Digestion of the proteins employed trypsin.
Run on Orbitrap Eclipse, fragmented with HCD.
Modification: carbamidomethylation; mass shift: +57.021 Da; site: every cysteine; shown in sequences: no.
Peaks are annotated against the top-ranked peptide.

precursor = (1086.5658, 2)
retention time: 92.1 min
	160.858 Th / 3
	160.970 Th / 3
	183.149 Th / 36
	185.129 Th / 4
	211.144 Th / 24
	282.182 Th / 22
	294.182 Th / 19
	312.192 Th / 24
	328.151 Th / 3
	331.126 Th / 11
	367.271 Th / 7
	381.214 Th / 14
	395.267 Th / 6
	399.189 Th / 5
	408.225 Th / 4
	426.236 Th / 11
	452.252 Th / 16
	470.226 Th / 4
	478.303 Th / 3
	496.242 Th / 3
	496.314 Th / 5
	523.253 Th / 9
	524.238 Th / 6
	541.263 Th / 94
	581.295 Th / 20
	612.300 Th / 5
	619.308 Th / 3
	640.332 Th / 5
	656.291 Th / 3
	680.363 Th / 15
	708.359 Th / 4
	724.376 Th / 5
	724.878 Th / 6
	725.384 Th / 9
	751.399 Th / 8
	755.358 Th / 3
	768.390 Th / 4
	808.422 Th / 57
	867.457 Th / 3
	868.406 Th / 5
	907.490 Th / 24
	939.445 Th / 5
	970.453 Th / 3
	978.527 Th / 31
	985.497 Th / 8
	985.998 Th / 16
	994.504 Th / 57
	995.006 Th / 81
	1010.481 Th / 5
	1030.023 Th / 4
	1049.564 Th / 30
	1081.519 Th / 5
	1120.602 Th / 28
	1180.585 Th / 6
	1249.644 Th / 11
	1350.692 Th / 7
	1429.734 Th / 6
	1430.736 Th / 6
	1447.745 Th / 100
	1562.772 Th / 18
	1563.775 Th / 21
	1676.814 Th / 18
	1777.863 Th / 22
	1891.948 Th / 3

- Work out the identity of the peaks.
  294.182: y2
381.214: y3
452.252: y4
581.295: y5
680.363: y6
751.399: y7
808.422: y8
907.490: y9
978.527: y10
1049.564: y11
1120.602: y12
1249.644: y13
1350.692: y14
1447.745: y15
724.376: y15(2+)
1562.772: y16
1676.814: y17
1777.863: y18
994.504: y20(2+)
1030.023: y21(2+)
185.129: b2
282.182: b3
395.267: b4
496.314: b5
725.384: b7
1429.734: y15-18
985.497: y20-18(2+)
985.998: y20-17(2+)
478.303: b5-18
708.359: b7-17
367.271: a4
183.149: internal PI-28
211.144: internal PI
312.192: internal PIT
328.151: internal PTE
331.126: internal TND
399.189: internal PTEA
426.236: internal PITN
470.226: internal PTEAA
541.263: internal PITND
724.878: y15(2+) 13C
995.006: y20(2+) 13C
1430.736: y15-18 13C
1563.775: y16 13C

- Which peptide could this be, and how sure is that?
  LAPITNDPTEAAAVGAVEASFK
Confidence in the match: almost certain